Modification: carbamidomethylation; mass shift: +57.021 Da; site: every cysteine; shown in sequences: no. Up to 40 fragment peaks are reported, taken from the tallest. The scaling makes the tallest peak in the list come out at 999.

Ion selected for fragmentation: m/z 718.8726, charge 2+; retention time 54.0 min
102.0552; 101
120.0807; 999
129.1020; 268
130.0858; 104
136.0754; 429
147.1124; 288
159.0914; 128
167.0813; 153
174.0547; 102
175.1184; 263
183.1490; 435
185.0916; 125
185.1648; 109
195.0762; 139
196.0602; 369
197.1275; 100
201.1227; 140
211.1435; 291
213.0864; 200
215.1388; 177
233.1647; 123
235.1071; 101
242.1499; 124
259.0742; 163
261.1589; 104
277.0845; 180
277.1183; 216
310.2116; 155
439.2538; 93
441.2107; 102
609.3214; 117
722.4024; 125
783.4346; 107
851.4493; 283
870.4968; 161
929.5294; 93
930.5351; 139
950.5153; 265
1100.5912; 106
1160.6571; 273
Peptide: EM[Oxidation]PLVELSEFVK
Est. probability: 0.99
Modified residues: oxidation on M2 | Elemental formula: C65H105N13O21S | Monoisotopic mass: 1435.7269 Da | Error: +2.6 ppm | Intensity explained: 45% | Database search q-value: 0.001 | Measured neutral mass: 1435.731 Da | Residues the ladder does not order: E1-M2, P3-L4, S8-V11
Interpreted peaks: 102.06 a1, 120.08 immonium F, 129.10 y1-H2O, 130.09 y1-NH3, 147.11 y1, 213.09 b2-CH4SO, 259.07 b2-H2O, 277.08 b2, 310.21 internal PLV, 439.25 internal PLVE, 609.32 y5, 722.40 y6, 851.45 y7, 950.52 y8, 1160.66 y10

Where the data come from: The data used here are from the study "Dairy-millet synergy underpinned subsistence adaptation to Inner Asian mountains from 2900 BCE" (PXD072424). Experimental condition: organism: Homo sapiens; material: dental calculus; extract: EDTA demineralization, FASP tryptic digest. Proteolytic enzyme: trypsin. Mass spectrometer: Q Exactive HF.